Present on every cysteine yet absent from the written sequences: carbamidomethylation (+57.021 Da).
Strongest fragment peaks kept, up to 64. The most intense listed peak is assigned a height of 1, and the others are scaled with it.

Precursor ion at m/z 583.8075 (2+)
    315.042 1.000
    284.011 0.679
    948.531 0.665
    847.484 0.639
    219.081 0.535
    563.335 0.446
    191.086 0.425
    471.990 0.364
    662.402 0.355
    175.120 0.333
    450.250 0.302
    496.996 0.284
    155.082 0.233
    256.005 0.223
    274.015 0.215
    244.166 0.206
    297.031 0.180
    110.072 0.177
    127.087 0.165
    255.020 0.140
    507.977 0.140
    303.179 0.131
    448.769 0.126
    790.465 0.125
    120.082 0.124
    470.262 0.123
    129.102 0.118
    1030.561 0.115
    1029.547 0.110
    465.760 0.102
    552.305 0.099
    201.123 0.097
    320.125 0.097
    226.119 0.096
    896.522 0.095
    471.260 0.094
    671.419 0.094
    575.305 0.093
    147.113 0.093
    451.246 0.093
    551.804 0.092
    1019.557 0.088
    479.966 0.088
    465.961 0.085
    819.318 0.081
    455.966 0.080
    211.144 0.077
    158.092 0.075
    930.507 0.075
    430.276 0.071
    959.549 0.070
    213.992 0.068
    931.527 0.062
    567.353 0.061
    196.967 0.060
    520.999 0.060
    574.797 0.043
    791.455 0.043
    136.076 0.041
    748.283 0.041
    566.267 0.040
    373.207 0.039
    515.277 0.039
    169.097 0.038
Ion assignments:
- immonium F, 120.082
- b2-CH4SO, 155.082
- y1-NH3, 158.092
- y1, 175.120
- a2, 191.086
- b2, 219.081
- y2, 303.179
- b3, 320.125
- y3, 450.250
- y8-H2O(2+), 465.760
- prec-CH4SO(2+), 551.804
- prec-CH4SO(2+) M+1, 552.305
- y4, 563.335
- prec-H2O(2+), 574.797
- y5, 662.402
- y6, 790.465
- y7, 847.484
- y8, 948.531
Peptide matches:
#1 M(+15.99)ATGQVLFQR | 0.99
Error: +7.8 ppm | Intensity explained: 43% | Protein match: Cyclin-L2 (CCNL2, Q96S94) | Residues: 99-108 | Protein's organism: Homo sapiens

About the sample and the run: Species sampled: Homo sapiens. Fragmented by HCD.